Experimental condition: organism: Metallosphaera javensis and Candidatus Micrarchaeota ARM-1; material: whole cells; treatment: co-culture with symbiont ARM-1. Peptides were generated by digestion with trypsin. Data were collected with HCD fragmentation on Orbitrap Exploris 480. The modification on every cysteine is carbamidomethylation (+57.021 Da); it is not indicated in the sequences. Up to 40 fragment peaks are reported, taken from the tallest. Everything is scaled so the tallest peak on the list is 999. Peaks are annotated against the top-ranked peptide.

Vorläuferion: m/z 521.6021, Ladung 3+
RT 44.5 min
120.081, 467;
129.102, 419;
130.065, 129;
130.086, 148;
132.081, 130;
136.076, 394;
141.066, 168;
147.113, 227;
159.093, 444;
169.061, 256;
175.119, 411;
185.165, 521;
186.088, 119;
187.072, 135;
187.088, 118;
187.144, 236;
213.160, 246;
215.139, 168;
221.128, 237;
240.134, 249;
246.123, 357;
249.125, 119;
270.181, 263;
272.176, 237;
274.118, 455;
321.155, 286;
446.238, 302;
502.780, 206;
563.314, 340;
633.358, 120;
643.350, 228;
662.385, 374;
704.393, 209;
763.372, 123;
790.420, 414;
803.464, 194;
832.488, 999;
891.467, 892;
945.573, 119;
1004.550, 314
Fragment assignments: 120.081 F immonium | 129.102 y1-H2O | 130.086 y1-NH3 | 147.113 y1 | 159.093 W immonium | 446.238 y7++ | 502.780 y8++ | 643.350 y5 | 790.420 y6 | 891.467 y7 | 1004.550 y8
Sequences that fit:
  DGISWITFNRPEK	probable
Calculated mass: 1561.7889 Da
Cleavages seen: 5 of 12